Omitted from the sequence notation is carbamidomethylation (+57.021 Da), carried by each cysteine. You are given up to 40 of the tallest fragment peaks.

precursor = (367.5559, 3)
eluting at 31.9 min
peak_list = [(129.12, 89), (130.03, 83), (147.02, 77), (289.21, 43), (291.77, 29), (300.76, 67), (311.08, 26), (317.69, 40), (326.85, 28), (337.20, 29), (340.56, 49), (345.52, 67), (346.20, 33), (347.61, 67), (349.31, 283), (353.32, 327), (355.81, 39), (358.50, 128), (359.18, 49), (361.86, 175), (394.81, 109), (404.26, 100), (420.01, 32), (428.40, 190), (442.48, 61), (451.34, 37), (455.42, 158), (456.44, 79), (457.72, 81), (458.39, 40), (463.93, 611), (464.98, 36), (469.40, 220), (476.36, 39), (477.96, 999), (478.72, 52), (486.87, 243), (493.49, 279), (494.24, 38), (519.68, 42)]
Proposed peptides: {"(carb)-RLLRDTGVK": "fairly high, 85%", "another sequence or form": "very low, 15%"}
Modifications: carbamylation on the N-terminus
Elemental formula: C46H85N17O14
Calculated monoisotopic mass: 1099.6462 Da
Intensity explained: 40%
Bond coverage: 6 of 8
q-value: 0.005
From protein: Protein IolH (iolH, P42418)
Location: 58-66
Order not fixed by the main ion series: L3-R4, T6-G7
Peak labels: 147.02 is y1; 404.26 is y4; 394.81 is y7++; 451.34 is y8++; 291.77 is b4++; 349.31 is b5++; 428.40 is b7++; 477.96 is b8++; 129.12 is y1-H2O; 361.86 is precursor-H2O+++

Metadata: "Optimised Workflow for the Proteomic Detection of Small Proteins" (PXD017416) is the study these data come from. The sample under study is from Bacillus subtilis subsp. subtilis str. 168. The sample: strain: 168 trp+; material: cells; extract: Lys-C digest; method: LTQ Orbitrap Elite, CID. The experiment used CID for fragmentation. Fragments were measured at unit resolution, so match them within 0.5 m/z.